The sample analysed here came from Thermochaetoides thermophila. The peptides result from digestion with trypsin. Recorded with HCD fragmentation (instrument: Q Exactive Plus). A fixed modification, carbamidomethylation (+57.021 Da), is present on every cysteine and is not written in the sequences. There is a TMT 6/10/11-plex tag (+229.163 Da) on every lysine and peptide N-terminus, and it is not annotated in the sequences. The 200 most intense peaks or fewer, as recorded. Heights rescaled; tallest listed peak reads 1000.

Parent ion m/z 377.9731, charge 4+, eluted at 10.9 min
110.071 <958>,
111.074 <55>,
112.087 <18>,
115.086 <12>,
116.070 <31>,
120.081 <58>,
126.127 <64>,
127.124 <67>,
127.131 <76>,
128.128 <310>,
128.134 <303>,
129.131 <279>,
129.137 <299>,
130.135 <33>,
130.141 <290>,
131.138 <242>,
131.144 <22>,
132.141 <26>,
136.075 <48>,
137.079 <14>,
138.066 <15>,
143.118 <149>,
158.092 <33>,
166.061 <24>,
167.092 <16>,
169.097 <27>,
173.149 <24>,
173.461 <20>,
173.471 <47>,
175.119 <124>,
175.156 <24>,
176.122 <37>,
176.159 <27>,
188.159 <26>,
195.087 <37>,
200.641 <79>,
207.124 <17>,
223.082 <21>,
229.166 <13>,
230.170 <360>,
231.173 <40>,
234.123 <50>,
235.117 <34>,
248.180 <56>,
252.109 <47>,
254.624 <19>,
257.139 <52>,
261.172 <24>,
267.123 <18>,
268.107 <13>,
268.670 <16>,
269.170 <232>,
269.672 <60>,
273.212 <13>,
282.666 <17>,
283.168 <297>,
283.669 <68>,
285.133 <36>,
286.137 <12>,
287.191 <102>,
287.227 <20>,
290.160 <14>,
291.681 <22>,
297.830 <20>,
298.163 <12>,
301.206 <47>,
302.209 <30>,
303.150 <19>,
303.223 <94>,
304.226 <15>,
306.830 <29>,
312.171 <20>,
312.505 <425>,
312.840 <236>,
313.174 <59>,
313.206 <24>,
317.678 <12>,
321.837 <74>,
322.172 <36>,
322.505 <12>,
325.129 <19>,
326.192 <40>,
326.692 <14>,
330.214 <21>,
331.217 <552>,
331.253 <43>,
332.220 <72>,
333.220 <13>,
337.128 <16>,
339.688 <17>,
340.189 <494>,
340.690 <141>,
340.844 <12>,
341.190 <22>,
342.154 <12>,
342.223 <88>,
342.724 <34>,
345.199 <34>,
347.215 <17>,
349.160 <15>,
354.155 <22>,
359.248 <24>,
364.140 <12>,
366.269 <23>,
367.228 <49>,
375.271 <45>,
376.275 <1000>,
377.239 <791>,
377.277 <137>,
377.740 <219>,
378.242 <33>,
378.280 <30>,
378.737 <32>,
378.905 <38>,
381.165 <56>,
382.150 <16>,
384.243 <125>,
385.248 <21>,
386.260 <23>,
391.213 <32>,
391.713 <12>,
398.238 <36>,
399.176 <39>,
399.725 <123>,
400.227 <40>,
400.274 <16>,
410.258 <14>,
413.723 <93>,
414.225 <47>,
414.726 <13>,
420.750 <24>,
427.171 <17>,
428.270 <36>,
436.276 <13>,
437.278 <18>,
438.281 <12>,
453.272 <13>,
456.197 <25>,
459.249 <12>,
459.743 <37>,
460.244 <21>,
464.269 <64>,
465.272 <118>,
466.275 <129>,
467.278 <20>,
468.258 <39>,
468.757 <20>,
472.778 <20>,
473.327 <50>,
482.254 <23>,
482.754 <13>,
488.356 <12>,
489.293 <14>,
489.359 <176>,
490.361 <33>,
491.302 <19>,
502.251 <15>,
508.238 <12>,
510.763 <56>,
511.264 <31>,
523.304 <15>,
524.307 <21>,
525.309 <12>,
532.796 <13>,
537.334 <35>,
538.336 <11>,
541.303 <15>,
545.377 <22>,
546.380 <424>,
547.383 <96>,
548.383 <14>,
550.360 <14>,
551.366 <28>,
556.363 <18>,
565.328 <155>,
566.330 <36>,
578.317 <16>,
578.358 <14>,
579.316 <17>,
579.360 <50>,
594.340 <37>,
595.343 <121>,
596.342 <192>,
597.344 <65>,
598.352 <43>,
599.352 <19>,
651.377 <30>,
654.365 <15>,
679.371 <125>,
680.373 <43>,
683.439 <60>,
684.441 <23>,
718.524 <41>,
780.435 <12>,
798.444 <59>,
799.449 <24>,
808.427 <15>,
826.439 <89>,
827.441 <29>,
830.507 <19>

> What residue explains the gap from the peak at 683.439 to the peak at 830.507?
That is a gap of 147.068, so it matches phenylalanine (F) (residue mass 147.068).

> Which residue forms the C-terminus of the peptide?
The residue is lysine (K).

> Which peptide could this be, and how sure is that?
TPHNFHGIK
Est. probability: 99%

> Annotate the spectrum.
- 376.275: y1
- 489.359: y2
- 546.380: y3
- 683.439: y4
- 342.223: y4++
- 830.507: y5
- 472.778: y6++
- 541.303: y7++
- 331.217: b1
- 428.270: b2
- 565.328: b3
- 283.168: b3++
- 679.371: b4
- 340.189: b4++
- 826.439: b5
- 413.723: b5++
- 482.254: b6++
- 321.837: b6+++
- 510.763: b7++
- 340.844: b7+++
- 359.248: y1-NH3
- 464.269: y6-NH3++
- 532.796: y7-NH3++
- 410.258: b2-H2O
- 808.427: b5-H2O
- 502.251: b7-NH3++
- 303.223: a1
- 400.274: a2
- 537.334: a3
- 651.377: a4
- 798.444: a5
- 167.092: int(HG-CO)
- 195.087: int(HG)
- 207.124: int(PH-CO)
- 235.117: int(PH)
- 252.109: int(HN)
- 257.139: int(FH-CO)
- 285.133: int(FH)
- 342.154: int(FHG)
- 349.160: int(PHN)
- 399.176: int(HNF)
- 456.197: int(NFHG)
- 110.071: H immonium
- 120.081: F immonium
- 230.170: whole tag
- 126.127: reporter ion
- 127.124: reporter ion
- 127.131: reporter ion
- 128.128: reporter ion
- 128.134: reporter ion
- 129.131: reporter ion
- 129.137: reporter ion
- 130.135: reporter ion
- 130.141: reporter ion
- 131.138: reporter ion
- 131.144: reporter ion
- 111.074: H immonium isotope
- 132.141: reporter ion isotope
- 231.173: whole tag isotope
- 283.669: b3++ isotope
- 286.137: int(FH) isotope
- 304.226: a1 isotope
- 322.172: b6+++ isotope
- 322.505: b6+++ 2nd isotope
- 332.220: b1 isotope
- 333.220: b1 2nd isotope
- 340.690: b4++ isotope
- 341.190: b4++ 2nd isotope
- 342.724: y4++ isotope
- 377.277: y1 isotope
- 378.280: y1 2nd isotope
- 414.225: b5++ isotope
- 414.726: b5++ 2nd isotope
- 482.754: b6++ isotope
- 490.361: y2 isotope
- 511.264: b7++ isotope
- 538.336: a3 isotope
- 547.383: y3 isotope
- 548.383: y3 2nd isotope
- 566.330: b3 isotope
- 680.373: b4 isotope
- 684.441: y4 isotope
- 799.449: a5 isotope
- 827.441: b5 isotope

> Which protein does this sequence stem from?
mitochondrial processing peptidase (CTHT_0055060, G0SBW8, Chaetomium thermophilum), residues 32 to 40.

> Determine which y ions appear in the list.
y1, y2, y3, y4, y5, y6 and y7.

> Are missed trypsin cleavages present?
The peptide contains none.